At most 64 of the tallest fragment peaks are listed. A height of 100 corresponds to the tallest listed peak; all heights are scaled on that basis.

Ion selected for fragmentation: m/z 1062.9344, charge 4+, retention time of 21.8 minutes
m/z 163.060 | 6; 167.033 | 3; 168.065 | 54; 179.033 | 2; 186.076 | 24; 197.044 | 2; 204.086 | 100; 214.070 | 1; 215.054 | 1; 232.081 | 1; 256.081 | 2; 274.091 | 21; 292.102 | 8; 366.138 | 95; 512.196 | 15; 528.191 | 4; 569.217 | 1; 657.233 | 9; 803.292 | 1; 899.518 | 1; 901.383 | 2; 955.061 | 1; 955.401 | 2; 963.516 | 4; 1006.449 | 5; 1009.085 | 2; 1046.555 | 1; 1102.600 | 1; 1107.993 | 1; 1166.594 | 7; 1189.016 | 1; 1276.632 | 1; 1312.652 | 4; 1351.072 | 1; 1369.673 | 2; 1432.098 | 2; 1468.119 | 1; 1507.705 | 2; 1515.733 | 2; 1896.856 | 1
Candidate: no confident match
Observed mass: 4247.708 Da

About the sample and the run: The proteins underwent trypsin digestion. Fragmentation: HCD.